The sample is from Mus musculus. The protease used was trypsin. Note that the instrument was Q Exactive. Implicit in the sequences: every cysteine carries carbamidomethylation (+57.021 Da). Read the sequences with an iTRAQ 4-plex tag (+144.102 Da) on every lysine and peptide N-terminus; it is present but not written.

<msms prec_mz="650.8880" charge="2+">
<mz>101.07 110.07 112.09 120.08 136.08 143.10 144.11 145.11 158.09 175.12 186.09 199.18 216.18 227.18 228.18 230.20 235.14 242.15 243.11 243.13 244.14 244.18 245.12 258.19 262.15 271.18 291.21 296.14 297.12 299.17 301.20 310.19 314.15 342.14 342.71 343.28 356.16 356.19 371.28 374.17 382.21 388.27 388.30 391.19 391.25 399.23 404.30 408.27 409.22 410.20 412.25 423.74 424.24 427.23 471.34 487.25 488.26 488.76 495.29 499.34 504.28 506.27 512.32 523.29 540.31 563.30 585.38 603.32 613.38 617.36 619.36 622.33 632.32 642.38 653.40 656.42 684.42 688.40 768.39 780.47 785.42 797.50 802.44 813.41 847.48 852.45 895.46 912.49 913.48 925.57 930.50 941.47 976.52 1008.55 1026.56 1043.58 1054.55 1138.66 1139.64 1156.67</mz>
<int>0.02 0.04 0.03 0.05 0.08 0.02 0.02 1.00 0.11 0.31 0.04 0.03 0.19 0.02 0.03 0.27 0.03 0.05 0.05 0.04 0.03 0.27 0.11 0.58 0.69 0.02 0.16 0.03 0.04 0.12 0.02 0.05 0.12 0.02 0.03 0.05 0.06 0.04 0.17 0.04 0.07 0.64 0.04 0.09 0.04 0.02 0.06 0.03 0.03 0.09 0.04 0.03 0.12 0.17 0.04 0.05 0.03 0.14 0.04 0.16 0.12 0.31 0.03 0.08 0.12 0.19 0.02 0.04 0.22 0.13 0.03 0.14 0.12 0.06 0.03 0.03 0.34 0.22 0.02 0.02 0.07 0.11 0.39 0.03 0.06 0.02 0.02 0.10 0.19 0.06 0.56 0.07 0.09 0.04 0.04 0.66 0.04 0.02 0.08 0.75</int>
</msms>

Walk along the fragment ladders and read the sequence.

Converting the precursor at m/z 650.8880 (2+) to neutral mass gives 1299.761 Da.

y ladder (C-terminus first), start = water + proton (19.018):
y1 175.12: +156.10 = R
y2 262.15: +87.03 = S
y3 391.19: +129.04 = E
y4 504.28: +113.09 = L/I
y5 617.36: +113.08 = L/I
y6 688.40: +71.04 = A
y7 802.44: +114.04 = N
y8 930.50: +128.06 = Q
y9 1043.58: +113.08 = L/I
Intact peptide (MH+) less the final y ion: 257.19 = L/I with the terminal +144.10

Series: b; read from: N-terminus; start: a proton (1.007):
b1 258.19: +257.18 = L/I with the terminal +144.10
b2 371.28: +113.09 = L/I
b3 499.34: +128.06 = Q
b4 613.38: +114.04 = N
b5 684.42: +71.04 = A
b6 797.50: +113.08 = L/I

Sequence matched: LIQNAIIESR (theoretical mass 1299.763 Da). The masses do not tell L from I, so that choice is not read from the ladders.

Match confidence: 99%
Annotated peaks: 175.12 is y1, 262.15 is y2, 391.19 is y3, 504.28 is y4, 617.36 is y5, 688.40 is y6, 802.44 is y7, 930.50 is y8, 1043.58 is y9, 258.19 is b1, 371.28 is b2, 499.34 is b3, 613.38 is b4, 684.42 is b5, 797.50 is b6, 158.09 is y1-NH3, 244.14 is y2-H2O, 245.12 is y2-NH3, 374.17 is y3-NH3, 487.25 is y4-NH3, 785.42 is y7-NH3, 912.49 is y8-H2O, 913.48 is y8-NH3, 1026.56 is y9-NH3, 780.47 is b6-NH3, 230.20 is a1, 343.28 is a2, 471.34 is a3, 585.38 is a4, 656.42 is a5, 642.38 is parent-NH3^2, 186.09 is int. NA, 199.18 is int. II-CO, 227.18 is int. II, 242.15 is int. IQ, 243.11 is int. QN, 243.13 is int. IE, 299.17 is int. NAI, 314.15 is int. QNA, 356.19 is int. IQN, 412.25 is int. NAII, 427.23 is int. IQNA, 101.07 is Q immonium, 112.09 is R-NH3 immonium, 145.11 is tag ion